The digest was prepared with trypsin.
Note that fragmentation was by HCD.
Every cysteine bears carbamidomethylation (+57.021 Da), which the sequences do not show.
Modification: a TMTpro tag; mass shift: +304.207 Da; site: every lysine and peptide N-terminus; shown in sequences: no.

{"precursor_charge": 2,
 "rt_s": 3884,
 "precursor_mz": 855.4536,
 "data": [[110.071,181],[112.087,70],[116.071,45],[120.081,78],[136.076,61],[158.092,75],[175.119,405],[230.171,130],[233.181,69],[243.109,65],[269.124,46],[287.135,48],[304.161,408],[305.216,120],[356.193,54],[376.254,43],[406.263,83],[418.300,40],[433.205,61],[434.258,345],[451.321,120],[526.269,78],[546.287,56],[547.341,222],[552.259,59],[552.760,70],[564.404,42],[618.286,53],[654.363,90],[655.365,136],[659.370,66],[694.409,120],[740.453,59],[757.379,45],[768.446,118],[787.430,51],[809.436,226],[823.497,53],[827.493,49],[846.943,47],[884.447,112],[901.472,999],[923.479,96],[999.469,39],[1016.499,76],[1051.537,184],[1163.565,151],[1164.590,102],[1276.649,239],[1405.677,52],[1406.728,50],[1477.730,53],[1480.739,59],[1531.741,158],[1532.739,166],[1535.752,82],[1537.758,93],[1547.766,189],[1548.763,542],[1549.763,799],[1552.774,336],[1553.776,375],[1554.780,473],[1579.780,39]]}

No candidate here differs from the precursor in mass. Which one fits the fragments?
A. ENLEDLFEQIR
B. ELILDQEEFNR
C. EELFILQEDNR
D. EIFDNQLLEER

Pick D, EIFDNQLLEER. b and y ions that find a matching peak: 3 for A, 5 for B, 3 for C and 16 for D.

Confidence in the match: 99%
Matched peaks:
| m/z | ion |
|---|---|
| 901.472 | y_7+ |
| 304.161 | y_2+ |
| 175.119 | y_1+ |
| 434.258 | b_1+ |
| 1276.649 | y_10+ |
| 809.436 | b_4+ |
| 547.341 | b_2+ |
| 1051.537 | b_6+ |
| 1163.565 | y_9+ |
| 305.216 | whole tag |
| 694.409 | b_3+ |
| 884.447 | y_7-NH3+ |
| 923.479 | b_5+ |
| 406.263 | a_1+ |
| 120.081 | F immonium |
| 1016.499 | y_8+ |
| 158.092 | y_1-NH3+ |
| 112.087 | R-NH3 immonium |
| 659.370 | y_5+ |
| 243.109 | NQ internal |
| 433.205 | y_3+ |
| 546.287 | y_4+ |
| 356.193 | NQL internal |
| 787.430 | y_6+ |
| 287.135 | y_2-NH3+ |
| 846.943 | p-NH3++ |
| 999.469 | y_8-NH3+ |